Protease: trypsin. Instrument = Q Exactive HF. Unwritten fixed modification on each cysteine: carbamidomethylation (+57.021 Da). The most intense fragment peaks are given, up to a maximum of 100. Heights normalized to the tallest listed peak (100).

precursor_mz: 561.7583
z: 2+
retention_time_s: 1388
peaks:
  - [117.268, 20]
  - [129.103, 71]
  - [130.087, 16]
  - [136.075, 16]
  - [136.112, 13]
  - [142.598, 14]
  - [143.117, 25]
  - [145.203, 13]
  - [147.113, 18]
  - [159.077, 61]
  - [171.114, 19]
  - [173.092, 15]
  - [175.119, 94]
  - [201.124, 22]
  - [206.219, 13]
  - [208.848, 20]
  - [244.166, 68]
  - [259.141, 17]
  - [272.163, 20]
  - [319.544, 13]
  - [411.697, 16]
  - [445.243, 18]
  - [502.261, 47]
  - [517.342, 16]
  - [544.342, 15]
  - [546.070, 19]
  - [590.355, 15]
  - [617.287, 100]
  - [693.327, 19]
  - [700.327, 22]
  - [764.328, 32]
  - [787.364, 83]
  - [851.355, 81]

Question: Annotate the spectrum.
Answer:
* 147.11 = y1 +K
* 244.17 = y2 +P
* 445.24 = y5 +GGS
* 502.26 = y6 +G
* 617.29 = y7 +D
* 764.33 = y8 +M[Oxidation]
* 851.36 = y9 +S
* 159.08 = b2 +TG
* 272.16 = b3 +L
* 129.10 = y1-H2O
* 130.09 = y1-NH3
* 700.33 = y8-CH4SO
* 787.36 = y9-CH4SO
* 143.12 = internal-GL-CO
* 171.11 = internal-GL
* 201.12 = internal-LS

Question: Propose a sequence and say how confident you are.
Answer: TGLSM[Oxidation]DGGGSPK (near certain, 99%)

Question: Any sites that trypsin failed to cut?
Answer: It has none.

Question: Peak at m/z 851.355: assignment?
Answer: m/z 851.355 is assigned as y9, that is, the last 9 residues (SMDGGGSPK), charge 1+.

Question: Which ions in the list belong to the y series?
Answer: y1, y2, y5, y6, y7, y8 and y9.

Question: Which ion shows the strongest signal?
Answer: The ion y7 accounts for m/z 617.287: the last 7 residues (DGGGSPK), charge 1+.